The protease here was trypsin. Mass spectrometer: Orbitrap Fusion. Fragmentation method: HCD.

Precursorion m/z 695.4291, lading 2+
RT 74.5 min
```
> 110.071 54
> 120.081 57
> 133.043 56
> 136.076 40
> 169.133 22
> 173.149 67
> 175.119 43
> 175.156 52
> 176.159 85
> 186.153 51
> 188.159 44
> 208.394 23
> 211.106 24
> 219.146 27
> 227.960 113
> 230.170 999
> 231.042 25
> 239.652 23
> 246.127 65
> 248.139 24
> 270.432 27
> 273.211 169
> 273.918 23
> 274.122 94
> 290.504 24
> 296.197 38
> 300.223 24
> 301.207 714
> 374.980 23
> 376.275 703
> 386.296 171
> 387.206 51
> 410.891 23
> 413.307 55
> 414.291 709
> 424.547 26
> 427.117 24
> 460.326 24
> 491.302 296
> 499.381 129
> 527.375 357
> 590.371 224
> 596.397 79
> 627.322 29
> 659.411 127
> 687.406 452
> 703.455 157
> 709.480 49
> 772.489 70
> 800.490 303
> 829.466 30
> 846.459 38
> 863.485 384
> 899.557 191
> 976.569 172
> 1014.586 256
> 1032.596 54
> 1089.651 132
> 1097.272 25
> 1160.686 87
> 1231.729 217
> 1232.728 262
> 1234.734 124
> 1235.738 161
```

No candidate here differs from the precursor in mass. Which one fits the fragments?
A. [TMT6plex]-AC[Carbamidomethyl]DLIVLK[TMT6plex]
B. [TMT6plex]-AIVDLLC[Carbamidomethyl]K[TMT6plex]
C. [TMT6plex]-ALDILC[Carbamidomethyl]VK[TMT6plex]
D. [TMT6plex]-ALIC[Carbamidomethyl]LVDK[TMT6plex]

Answer: D
Looking at matched b and y ions, we get 4 for A, 6 for B, 6 for C and 14 for D.

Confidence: 99%
Matched peaks:
133.043 immonium C(cam)
230.170 tag ion
246.127 internal IC[Carbamidomethyl]-CO
273.211 a1+
274.122 internal IC[Carbamidomethyl]
301.207 b1+
376.275 y1+
386.296 a2+
387.206 internal LIC[Carbamidomethyl]
414.291 b2+
491.302 y2+
499.381 a3+
527.375 b3+
590.371 y3+
659.411 a4+
687.406 b4+
703.455 y4+
772.489 a5+
800.490 b5+
846.459 y5-NH3+
863.485 y5+
899.557 b6+
976.569 y6+
1014.586 b7+
1089.651 y7+